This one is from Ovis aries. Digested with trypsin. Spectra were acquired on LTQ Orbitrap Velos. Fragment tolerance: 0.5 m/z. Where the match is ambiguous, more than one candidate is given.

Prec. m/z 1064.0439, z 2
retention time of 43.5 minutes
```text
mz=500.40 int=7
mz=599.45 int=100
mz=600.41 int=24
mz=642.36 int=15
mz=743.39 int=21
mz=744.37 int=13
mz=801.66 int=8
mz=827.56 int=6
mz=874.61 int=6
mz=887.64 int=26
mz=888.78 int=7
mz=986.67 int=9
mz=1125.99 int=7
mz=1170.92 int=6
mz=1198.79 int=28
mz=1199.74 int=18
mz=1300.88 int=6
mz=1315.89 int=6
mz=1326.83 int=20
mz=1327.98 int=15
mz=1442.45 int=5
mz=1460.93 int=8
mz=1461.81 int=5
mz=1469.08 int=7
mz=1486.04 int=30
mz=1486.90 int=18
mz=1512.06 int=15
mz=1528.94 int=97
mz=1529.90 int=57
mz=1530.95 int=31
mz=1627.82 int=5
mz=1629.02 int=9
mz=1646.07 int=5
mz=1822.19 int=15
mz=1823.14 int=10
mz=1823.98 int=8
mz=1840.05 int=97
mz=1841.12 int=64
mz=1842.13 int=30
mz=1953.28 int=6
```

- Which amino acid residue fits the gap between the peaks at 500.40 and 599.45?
  The interval measures 99.05 and matches valine (V), residue mass 99.07.

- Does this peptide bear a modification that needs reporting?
  No, none to report.

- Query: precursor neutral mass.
  M = (m/z − 1.00728) × 2 = 2126.073 Da.

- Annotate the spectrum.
  500.40: y4+, 599.45: y5+, 600.41: y5+ M+1, 642.36: b5+, 743.39: y13++, 801.66: y7+, 827.56: b7+, 874.61: y15++, 1300.88: y11+, 1326.83: b11+, 1327.98: b11+ M+1, 1469.08: y13-NH3+, 1486.04: y13+, 1486.90: y13+ M+1, 1528.94: b13+, 1529.90: b13+ M+1, 1627.82: b14+, 1822.19: b16-H2O+, 1823.14: b16-H2O+ M+1, 1840.05: b16+, 1841.12: b16+ M+1, 1953.28: b17+

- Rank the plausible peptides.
  LHEFDGKTRLESDVPDLR (confidence 99%)

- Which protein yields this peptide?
  Fibrinogen alpha chain (JEQ12_007053, A0A835ZZ97), residues 558 to 575; number of other genes with the same peptide: 1.

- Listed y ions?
  y4, y5, y7, y11, y13 and y15.

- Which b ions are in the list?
  b5, b7, b11, b13, b14, b16 and b17.